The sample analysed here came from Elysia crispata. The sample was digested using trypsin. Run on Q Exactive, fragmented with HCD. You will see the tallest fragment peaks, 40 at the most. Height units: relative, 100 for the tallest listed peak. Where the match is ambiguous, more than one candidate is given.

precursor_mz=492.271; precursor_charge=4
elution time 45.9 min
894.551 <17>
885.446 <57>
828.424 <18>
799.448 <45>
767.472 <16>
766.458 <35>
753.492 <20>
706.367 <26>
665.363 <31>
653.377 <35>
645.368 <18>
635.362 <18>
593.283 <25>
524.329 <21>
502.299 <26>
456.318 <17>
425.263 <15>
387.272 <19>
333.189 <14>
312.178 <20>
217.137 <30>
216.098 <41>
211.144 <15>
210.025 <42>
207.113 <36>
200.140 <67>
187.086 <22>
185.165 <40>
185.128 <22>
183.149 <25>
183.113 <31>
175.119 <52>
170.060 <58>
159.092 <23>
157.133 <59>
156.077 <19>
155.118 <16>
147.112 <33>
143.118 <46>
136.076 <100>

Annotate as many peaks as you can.
175.119 y1 +R, 312.178 y2 +H, 425.263 y3 +L, 524.329 y4 +V, 653.377 y5 +E, 766.458 y6 +I, 894.551 y7 +K, 185.128 b2 +AL, 635.362 y5-18, 157.133 a2

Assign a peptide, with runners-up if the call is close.
1. ALSQLAETEEKIEVLHR (prob. 0.99)